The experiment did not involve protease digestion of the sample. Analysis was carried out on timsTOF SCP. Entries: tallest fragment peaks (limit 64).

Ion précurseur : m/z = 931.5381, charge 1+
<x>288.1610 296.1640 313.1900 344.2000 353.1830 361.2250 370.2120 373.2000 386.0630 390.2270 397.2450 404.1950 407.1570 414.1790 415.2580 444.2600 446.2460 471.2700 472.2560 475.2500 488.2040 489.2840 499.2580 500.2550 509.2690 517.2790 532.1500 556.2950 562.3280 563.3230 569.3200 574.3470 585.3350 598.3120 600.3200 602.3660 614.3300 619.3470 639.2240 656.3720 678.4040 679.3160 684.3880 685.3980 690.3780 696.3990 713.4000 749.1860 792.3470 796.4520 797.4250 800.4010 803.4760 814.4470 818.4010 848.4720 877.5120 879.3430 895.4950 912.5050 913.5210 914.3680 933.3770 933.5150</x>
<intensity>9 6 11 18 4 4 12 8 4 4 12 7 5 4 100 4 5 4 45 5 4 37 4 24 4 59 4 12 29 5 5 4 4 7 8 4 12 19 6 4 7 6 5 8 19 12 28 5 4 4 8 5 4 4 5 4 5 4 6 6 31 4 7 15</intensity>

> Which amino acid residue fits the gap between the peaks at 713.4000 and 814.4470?
The residue matching the gap of 101.0470 is threonine (T), residue mass 101.0477.

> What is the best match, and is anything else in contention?
QLAGFPVTV
Est. probability: 99%

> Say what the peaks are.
[(415.2580, "y(4)"), (517.2790, "b(5)"), (489.2840, "a(5)"), (913.5210, "prec-H2O"), (562.3280, "y(5)"), (713.4000, "b(7)"), (500.2550, "b(5)-NH3"), (619.3470, "y(6)"), (690.3780, "y(7)"), (344.2000, "internal-FPV"), (370.2120, "b(4)"), (614.3300, "b(6)"), (397.2450, "y(4)-H2O"), (313.1900, "b(3)"), (685.3980, "a(7)"), (797.4250, "b(8)-NH3"), (563.3230, "y(5) M+1"), (353.1830, "b(4)-NH3"), (796.4520, "b(8)-H2O"), (814.4470, "b(8)"), (803.4760, "y(8)"), (499.2580, "b(5)-H2O")]